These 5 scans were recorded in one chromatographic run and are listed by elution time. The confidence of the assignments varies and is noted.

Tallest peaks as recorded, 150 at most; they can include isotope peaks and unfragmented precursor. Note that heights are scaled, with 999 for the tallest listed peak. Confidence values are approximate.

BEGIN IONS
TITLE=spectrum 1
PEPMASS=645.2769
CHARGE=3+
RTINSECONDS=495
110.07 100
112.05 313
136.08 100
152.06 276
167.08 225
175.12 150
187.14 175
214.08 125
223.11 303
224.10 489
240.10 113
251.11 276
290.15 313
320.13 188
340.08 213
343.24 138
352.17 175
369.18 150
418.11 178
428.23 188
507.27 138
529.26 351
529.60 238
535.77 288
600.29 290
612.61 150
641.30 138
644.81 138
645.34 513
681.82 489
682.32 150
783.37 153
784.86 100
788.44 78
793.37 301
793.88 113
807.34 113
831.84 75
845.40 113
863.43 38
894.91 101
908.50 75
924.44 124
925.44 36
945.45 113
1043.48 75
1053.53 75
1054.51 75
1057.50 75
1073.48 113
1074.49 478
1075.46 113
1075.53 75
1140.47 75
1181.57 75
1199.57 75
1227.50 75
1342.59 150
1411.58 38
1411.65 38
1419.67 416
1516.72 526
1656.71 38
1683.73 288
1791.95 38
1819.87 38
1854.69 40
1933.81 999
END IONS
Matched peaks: 1933.81 p; 1516.72 y_15; 681.82 y_13^2+; 1419.67 y_14; 290.15 y_2; 223.11 a_2; 793.37 y_16-98^2+; 600.29 y_12^2+; 535.77 y_11^2+; 1683.73 y_16; 251.11 b_2; 320.13 b_3-98; 428.23 y_3-18; 418.11 b_3; 783.37 y_7-17; 612.61 p-98^3+; 682.32 y_13^2+ 13C; 507.27 y_10^2+; 641.30 y_5-17; 136.08 immonium Y; 1053.53 y_11-17; 1181.57 y_12-18; 1199.57 y_12
Candidate: SYS[Phospho]PGYEGAAAAAPDRDR, 0.90
Calculated monoisotopic mass: 1932.8003 Da

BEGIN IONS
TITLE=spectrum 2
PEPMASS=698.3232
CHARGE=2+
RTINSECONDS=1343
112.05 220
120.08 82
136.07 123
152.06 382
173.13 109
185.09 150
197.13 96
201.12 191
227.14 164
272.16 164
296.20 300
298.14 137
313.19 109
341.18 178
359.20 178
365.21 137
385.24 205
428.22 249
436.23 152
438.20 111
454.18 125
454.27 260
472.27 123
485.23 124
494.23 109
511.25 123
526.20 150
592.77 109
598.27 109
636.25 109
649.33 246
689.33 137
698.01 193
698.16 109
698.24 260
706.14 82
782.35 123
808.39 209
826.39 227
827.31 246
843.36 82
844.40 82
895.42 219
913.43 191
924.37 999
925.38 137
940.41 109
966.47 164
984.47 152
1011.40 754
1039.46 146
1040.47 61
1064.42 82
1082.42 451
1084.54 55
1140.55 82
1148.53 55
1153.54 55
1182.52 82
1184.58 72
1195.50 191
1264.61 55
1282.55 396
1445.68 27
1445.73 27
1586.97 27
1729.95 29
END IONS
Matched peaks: 924.37 y_8; 1011.40 y_9; 1082.42 y_10; 1282.55 y_12; 296.20 b_3-18; 454.27 b_5-18; 428.22 y_4-98; 649.33 p-98^2+; 827.31 y_7; 826.39 y_8-98; 385.24 b_4; 201.12 b_2; 913.43 y_9-98; 359.20 y_3; 341.18 y_3-18; 272.16 int SLA; 984.47 y_10-98; 185.09 int SP; 526.20 y_4; 689.33 p-18^2+; 454.18 y_8-17^2+; 472.27 b_5; 173.13 a_2; 598.27 y_11^2+; 1064.42 y_10-18; 1184.58 y_12-98
Candidate: ISLASPAETS[Phospho]PDK, 0.98
Calculated monoisotopic mass: 1394.6330 Da

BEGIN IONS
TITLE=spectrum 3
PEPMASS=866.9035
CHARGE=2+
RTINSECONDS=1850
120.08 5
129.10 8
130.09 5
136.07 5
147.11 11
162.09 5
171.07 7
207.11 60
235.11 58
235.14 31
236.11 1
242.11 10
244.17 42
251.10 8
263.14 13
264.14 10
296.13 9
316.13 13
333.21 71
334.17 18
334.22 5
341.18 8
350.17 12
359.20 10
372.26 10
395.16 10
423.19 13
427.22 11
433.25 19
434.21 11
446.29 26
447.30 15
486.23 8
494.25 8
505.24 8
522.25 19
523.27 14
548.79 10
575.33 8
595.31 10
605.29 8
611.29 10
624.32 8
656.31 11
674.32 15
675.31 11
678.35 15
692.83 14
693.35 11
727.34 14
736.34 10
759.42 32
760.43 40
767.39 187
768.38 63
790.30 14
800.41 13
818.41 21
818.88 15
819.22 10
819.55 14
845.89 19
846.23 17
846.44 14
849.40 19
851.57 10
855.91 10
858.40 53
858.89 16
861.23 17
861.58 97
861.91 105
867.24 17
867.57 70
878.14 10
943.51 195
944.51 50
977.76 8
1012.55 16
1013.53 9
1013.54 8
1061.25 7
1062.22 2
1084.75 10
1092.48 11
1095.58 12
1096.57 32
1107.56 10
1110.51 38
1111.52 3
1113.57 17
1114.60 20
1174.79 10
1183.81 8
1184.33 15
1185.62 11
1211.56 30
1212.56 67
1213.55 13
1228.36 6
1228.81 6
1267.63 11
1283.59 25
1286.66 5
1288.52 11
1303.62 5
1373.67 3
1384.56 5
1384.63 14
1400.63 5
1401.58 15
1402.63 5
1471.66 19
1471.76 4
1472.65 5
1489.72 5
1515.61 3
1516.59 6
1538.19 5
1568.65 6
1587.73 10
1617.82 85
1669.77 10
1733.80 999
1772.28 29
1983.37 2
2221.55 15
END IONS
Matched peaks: 943.51 y_9; 333.21 y_3; 768.38 y_15-98^2+; 858.40 p-17^2+; 944.51 y_9 13C; 1110.51 y_10; 759.42 y_7; 235.14 a_2; 1211.56 y_11; 446.29 y_4; 522.25 b_5; 1113.57 y_11-98; 858.89 p-17^2+ 13C; 1012.55 y_10-98; 790.30 b_7; 846.44 y_8; 263.14 b_2; 423.19 int YSTA; 350.17 b_3; 1092.48 y_10-18; 147.11 y_1; 427.22 int PSEI; 605.29 b_6-18; 129.10 y_1-18; 136.07 immonium Y; 334.22 y_3 13C; 1111.52 y_10 13C
Candidate: VYSTATS[Phospho]PSPSEISVK, 0.50; VYSTATS[Phospho]PSPSELSVK, 0.50
Mass alone cannot separate the I and L versions.

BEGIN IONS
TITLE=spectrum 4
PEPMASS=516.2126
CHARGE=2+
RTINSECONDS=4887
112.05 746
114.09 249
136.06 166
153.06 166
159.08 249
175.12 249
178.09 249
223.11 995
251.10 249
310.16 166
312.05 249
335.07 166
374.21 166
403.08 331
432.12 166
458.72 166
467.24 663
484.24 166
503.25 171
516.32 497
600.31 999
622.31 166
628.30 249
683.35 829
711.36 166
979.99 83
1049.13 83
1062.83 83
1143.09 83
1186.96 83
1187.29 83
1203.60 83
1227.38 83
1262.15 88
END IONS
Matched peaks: 600.31 y_5; 223.11 a_2; 683.35 y_6-98; 251.10 b_2; 175.12 y_1; 503.25 y_4; 374.21 y_3; 432.12 b_3
Candidate: SYT[Phospho]PEQAR, 0.98
Calculated monoisotopic mass: 1030.4121 Da

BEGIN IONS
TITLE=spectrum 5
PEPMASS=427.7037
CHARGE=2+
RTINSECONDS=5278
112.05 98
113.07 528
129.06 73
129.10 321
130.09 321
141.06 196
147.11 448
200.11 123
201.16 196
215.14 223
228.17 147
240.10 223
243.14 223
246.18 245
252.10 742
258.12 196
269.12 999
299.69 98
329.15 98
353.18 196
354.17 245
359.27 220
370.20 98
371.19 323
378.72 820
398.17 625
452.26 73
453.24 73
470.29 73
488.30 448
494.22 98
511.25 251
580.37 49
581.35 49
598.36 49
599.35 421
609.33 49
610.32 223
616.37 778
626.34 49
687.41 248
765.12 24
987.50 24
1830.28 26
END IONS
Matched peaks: 269.12 b_3-98; 378.72 p-98^2+; 616.37 y_5; 398.17 b_4-98; 147.11 y_1; 488.30 y_4; 599.35 y_5-17; 371.19 int QEL; 129.10 y_1-18; 130.09 y_1-17; 511.25 b_5-98; 687.41 y_6; 246.18 y_2; 610.32 b_6-98; 359.27 y_3; 353.18 int QEL-18; 228.17 y_2-18; 329.15 int AQE; 470.29 y_4-18; 598.36 y_5-18
Candidate: S[Phospho]AQELVK, 0.99
Calculated monoisotopic mass: 853.3946 Da

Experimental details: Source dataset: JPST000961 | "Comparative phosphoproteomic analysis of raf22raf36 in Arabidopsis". Organism(s): Arabidopsis thaliana. The study examines how the Raf-like kinases Raf36 and Raf22, which act downstream of SnRK2 kinases, shape abscisic acid (ABA) signalling in Arabidopsis. Phosphoproteomes of wild-type and raf22raf36-1 double mutant plants were compared to find proteins phosphorylated downstream of these kinases. Protease: trypsin. The instrument used was TripleTOF 5600.